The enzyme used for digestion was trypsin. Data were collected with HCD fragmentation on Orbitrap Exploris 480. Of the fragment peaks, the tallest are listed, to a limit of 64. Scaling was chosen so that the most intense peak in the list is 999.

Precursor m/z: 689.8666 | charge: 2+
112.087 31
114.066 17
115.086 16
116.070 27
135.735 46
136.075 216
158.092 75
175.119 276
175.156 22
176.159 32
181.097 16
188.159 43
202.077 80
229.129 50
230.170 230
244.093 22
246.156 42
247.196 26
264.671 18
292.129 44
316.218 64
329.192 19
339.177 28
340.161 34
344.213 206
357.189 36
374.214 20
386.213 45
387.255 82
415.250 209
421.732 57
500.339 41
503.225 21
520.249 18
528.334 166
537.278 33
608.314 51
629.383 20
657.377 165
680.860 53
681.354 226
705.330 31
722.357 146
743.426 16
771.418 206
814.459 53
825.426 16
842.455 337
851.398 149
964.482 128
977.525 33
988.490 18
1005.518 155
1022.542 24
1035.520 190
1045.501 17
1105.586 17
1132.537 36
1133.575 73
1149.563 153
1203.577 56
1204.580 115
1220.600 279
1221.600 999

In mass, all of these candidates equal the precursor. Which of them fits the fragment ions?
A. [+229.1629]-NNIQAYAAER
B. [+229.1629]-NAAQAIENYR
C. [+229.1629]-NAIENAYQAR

Option C.

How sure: 0.99
Annotated peaks: 842.455 (b6), 175.119 (y1), 230.170 (intact tag), 681.354 (precursor-NH3++), 136.075 (immonium Y), 415.250 (b2), 344.213 (b1), 771.418 (b5), 1035.520 (y9), 528.334 (b3), 657.377 (b4), 1005.518 (b7), 851.398 (y7), 722.357 (y6), 964.482 (y8), 387.255 (a2), 158.092 (y1-NH3), 1133.575 (b8), 316.218 (a1), 680.860 (precursor-H2O++), 814.459 (a6), 608.314 (y5), 229.129 (y2-NH3), 292.129 (int(YQ)), 246.156 (y2), 500.339 (a3), 357.189 (y3-NH3), 537.278 (y4), 977.525 (a7), 705.330 (y6-NH3), 112.087 (immonium R-NH3), 244.093 (int(EN)), 629.383 (a4), 374.214 (y3), 988.490 (b7-NH3), 520.249 (y4-NH3), 1105.586 (a8), 825.426 (b6-NH3), 743.426 (a5)